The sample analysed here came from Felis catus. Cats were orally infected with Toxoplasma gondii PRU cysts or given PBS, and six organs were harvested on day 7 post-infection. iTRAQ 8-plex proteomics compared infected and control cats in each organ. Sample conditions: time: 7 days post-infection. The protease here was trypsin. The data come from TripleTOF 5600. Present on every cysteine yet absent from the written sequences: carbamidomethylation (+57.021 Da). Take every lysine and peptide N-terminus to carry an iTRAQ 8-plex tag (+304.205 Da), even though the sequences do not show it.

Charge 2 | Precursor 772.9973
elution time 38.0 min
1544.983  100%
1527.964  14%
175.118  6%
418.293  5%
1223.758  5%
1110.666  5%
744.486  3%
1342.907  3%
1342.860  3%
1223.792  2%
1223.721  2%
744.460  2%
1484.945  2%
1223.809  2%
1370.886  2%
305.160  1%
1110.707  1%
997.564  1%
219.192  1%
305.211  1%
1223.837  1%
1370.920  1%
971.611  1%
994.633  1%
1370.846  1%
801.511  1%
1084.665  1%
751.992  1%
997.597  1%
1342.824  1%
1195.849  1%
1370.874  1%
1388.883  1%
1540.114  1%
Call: LINRPIIVFR
How sure: 90%
Calculated monoisotopic mass: 1543.9869 Da
Precursor mass error: -4.4 ppm
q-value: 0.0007
Neutral mass: 1543.980 Da
Order not shown by the fragments: I2-R4, P5-V8
Annotation: 175.118 -> y(1); 305.160 -> y(2)-NH3; 305.211 -> cleaved tag; 418.293 -> b(1); 744.486 -> y(6); 801.511 -> b(4); 994.633 -> b(6)-NH3; 997.597 -> y(8)-NH3; 1110.666 -> y(9)-NH3; 1223.809 -> b(8); 1370.886 -> b(9); 1544.983 -> precursor